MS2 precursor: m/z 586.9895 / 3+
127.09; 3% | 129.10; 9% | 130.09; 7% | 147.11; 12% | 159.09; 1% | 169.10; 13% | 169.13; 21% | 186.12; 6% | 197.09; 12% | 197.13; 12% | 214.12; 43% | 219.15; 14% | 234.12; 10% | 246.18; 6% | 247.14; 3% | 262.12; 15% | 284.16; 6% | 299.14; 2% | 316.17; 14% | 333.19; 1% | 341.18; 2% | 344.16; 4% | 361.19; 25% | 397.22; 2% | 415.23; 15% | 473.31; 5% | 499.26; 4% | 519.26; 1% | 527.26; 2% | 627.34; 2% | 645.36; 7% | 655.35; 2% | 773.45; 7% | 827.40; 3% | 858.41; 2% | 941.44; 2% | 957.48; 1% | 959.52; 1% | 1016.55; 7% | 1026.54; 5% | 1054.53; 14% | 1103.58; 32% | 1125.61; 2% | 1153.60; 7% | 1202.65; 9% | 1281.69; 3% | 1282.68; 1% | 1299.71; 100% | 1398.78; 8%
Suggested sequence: VNFVPVSGWKGDNLVK
How sure: 0.99
Mods: none | Precursor mass error: +0.1 ppm | Intensity explained: 81% | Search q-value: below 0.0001 | Source protein: Elongation factor 1-alpha (ef1a, A0A060HQ54) | Residues: 188-203 | Measured neutral mass: 1757.947 Da | Order not fixed by the main ion series: V1-N2, G11-D12, N13-L14
Peak identities: y_1-H2O at 129.10; y_1-NH3 at 130.09; y_1 at 147.11; immonium W at 159.09; int(VP-CO) at 169.13; a_2 at 186.12; b_2-NH3 at 197.09; int(VP) at 197.13; b_2 at 214.12; int(FV-CO) at 219.15; int(NF-CO) at 234.12; y_2 at 246.18; int(FV) at 247.14; int(NF) at 262.12; int(PVS) at 284.16; a_3 at 333.19; int(PVSG) at 341.18; b_3-NH3 at 344.16; b_3 at 361.19; y_4 at 473.31; int(PVSGW) at 527.26; y_6-H2O at 627.34; y_6 at 645.36; y_7 at 773.45; y_8 at 959.52; y_9 at 1016.55; y_10 at 1103.58; y_11 at 1202.65; y_12-H2O at 1281.69; y_12-NH3 at 1282.68; y_12 at 1299.71; y_13 at 1398.78

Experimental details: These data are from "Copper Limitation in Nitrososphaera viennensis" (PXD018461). The sample is from Nitrososphaera viennensis EN76. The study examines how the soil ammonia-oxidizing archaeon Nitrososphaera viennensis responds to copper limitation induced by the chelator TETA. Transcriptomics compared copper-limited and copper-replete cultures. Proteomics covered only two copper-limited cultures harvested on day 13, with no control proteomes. Sample conditions: strain: EN76; material: cells; treatment: copper limitation (TETA chelator); time: 13 days; extract: TRIzol protein extract. Digestion: trypsin. MS/MS acquired on Q Exactive Plus. Where isotope peaks gave a fragment's charge, it was converted to its singly charged m/z.